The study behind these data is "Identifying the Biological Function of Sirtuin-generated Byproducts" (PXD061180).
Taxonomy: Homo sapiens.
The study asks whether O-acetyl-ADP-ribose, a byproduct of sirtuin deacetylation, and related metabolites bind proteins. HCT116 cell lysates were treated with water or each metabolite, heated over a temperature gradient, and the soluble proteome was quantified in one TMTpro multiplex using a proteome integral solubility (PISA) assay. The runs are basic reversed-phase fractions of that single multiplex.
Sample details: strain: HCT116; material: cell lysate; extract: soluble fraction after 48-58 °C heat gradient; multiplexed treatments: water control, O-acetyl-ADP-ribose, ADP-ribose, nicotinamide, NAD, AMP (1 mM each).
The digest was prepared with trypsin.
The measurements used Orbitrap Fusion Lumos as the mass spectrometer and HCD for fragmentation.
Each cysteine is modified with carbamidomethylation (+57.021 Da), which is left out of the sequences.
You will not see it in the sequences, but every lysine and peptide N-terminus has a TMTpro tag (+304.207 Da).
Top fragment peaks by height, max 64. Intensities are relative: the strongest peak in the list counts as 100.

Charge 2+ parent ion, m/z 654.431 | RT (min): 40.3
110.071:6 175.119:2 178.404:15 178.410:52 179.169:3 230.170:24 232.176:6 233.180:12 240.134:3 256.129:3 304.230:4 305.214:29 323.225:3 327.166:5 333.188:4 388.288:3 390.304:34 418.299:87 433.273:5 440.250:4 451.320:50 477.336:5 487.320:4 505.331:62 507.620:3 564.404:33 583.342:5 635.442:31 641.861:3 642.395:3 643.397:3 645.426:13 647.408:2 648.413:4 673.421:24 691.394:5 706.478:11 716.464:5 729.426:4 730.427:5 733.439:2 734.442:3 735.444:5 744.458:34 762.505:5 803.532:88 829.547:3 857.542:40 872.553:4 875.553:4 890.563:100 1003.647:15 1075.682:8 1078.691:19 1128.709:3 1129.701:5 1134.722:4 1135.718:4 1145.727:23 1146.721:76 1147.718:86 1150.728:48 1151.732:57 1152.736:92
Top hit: ISPAALK
How sure: 0.99
PTMs: only the fixed ones
Theoretical neutral mass: 1306.8470 Da
Taxon: Homo sapiens
Stretches of unproven order: none
Fragment assignments: {"y6": 890.563, "y5": 803.532, "b1": 418.299, "b2": 505.331, "y1": 451.320, "b6": 857.542, "b5": 744.458, "a1": 390.304, "y2": 564.404, "y3": 635.442, "cleaved tag": 305.214, "b4": 673.421, "p-H2O(2+)": 645.426, "y4": 706.478, "a5": 716.464, "a2": 477.336, "int(SPAA)": 327.166, "b2-H2O": 487.320, "y6-H2O": 872.553, "int(PAA)": 240.134, "a6": 829.547, "int(SPA)": 256.129}